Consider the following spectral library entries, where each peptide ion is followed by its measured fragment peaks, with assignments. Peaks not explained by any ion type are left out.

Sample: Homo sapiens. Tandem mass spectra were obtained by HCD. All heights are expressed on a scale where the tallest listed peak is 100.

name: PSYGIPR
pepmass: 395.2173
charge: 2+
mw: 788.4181
masses: [692.374,605.342,442.279,157.097,255.146,185.092,136.076,272.172,308.124,175.119,167.082,674.363,330.146,405.179]
heights: [100,53,33,24,23,17,10,10,9,7,7,3,2,2]
ann: ["y_6","y_5","y_4","a_2","y_2-NH3","b_2","imm. Y","y_2","SYG internal","y_1","b_2-H2O","y_6-H2O","b_3-H2O","b_4"]
Estimated probability: 0.99

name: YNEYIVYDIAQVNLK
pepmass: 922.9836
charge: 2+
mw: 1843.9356
masses: [1162.650,407.157,1063.587,278.114,1275.728,136.076,672.408,374.241,390.129,900.515,570.220,553.194,473.310,261.088,785.495,244.093,520.243,1438.793,601.375,147.114,129.103,200.103,666.284,542.230,378.169,683.306,357.214]
heights: [100,93,80,53,52,50,38,36,33,31,30,27,25,24,23,20,17,11,10,10,9,8,7,7,7,7,5]
ann: ["y_10","b_3","y_9","b_2","y_11","imm. Y","y_6","y_3","b_3-NH3","y_8","b_4","b_4-NH3","y_4","b_2-NH3","y_7","NE internal","NEYI internal","y_12","y_5","y_1","y_1-H2O","AQ internal","b_5-NH3","a_4","VYD internal","b_5","y_3-NH3"]
Estimated probability: 0.90